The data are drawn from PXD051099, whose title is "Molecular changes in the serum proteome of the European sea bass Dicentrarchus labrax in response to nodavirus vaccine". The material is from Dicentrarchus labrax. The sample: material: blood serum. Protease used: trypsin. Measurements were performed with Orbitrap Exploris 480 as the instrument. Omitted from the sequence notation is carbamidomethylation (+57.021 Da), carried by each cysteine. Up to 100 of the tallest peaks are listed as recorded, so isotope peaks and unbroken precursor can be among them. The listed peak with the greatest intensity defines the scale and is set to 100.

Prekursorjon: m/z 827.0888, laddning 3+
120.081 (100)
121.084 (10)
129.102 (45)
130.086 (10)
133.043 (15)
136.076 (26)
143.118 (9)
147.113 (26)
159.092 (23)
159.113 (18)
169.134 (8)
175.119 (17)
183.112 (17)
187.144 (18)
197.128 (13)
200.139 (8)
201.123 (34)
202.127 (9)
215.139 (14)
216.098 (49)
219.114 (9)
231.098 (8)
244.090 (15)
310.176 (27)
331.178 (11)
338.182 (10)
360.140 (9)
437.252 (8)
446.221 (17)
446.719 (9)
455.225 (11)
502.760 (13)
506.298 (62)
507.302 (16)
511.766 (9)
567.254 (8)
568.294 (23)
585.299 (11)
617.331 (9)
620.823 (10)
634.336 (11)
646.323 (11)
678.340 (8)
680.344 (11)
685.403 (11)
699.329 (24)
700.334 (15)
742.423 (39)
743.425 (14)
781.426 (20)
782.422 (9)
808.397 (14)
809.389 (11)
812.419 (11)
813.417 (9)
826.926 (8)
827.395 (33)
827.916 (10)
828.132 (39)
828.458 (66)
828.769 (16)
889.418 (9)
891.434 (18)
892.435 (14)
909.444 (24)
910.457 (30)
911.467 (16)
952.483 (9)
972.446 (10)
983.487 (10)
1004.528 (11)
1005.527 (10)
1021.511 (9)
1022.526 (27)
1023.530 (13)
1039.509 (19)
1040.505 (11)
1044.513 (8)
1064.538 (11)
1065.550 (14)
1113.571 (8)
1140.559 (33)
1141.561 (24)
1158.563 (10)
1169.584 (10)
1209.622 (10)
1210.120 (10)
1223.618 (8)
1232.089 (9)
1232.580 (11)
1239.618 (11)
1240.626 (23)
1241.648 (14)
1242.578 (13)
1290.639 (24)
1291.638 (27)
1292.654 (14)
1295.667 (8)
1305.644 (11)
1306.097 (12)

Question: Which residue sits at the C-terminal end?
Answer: Lysine (K).

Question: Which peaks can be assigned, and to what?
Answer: y1 +K 147.113, y2 +Y 310.176, y4 +PV 506.298, y6 +FQ 781.426, y7 +E 910.457, y8 +E 1039.509, y9 +T 1140.559, y10 +V 1239.618, b2 +LS 201.123, b5 +DHN 567.254, b6 +I 680.344, b7 +Q 808.397, b8 +T 909.444, b8²⁺ 455.225, b9 +I 1022.526, b9²⁺ 511.766, b10 +F 1169.584, b10²⁺ 585.299, b11 +A 1240.626, b11²⁺ 620.823, y1-H2O 129.102, y1-NH3 130.086, y5-NH3 617.331, b2-H2O 183.112, b8-H2O 891.434, b8-H2O²⁺ 446.221, b9-H2O 1004.528, b9-H2O²⁺ 502.760, b11-NH3 1223.618, b20-NH3²⁺ 1158.563, PV-CO internal 169.134, TI-CO internal 187.144, PV internal 197.128, TI internal 215.139, FA internal 219.114, TE internal 231.098, TEE internal 360.140, imm. F 120.081, imm. Y 136.076, imm. F isotope 121.084, b2 isotope 202.127, b8-H2O²⁺ isotope 446.719, y4 isotope 507.302, b8-H2O isotope 892.435, y7 isotope 911.467, b9-H2O isotope 1005.527, b9 isotope 1023.530, y8 isotope 1040.505, y9 isotope 1141.561

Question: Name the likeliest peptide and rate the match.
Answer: LSDHNIQTIFAVTEEFQPVYK - 0.99

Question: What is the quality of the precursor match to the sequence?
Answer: The error is +0.6 ppm relative to the theoretical m/z of 827.0883.

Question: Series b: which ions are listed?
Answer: b2, b5, b6, b7, b8, b9, b10 and b11.

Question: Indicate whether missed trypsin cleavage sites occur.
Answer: Zero.